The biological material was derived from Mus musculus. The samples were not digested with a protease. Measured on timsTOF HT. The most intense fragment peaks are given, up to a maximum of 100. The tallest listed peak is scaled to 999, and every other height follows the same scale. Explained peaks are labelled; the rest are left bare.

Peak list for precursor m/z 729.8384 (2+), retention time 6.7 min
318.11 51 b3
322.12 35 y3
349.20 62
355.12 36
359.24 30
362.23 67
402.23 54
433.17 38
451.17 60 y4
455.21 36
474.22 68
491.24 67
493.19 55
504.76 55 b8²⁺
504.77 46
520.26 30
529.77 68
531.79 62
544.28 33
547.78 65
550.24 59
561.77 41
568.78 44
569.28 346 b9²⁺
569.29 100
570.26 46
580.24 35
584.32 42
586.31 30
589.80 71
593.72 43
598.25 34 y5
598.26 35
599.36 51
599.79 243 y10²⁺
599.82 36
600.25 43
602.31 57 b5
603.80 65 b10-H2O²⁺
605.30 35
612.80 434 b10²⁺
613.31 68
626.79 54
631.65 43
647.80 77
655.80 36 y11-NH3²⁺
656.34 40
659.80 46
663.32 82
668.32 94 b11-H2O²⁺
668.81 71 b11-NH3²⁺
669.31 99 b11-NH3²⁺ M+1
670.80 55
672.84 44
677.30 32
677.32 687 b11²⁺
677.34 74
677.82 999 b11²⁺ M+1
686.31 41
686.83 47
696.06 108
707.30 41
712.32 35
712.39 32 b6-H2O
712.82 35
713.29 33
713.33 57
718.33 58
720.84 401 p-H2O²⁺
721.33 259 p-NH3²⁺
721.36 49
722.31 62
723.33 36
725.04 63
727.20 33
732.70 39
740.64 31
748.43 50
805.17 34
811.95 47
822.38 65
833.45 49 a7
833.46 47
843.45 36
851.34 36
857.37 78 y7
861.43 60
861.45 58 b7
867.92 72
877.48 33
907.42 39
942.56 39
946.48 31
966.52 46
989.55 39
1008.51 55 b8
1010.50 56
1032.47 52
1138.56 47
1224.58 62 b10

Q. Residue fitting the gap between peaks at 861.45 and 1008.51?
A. Taking the difference yields 147.06, in agreement with phenylalanine (F), residue mass 147.07.

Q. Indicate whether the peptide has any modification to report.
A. No reportable modification.

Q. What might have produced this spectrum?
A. MEGRKKMFESES
Probability: 99%

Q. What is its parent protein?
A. Troponin I, fast skeletal muscle (Tnni2, P13412), residues 171 to 182.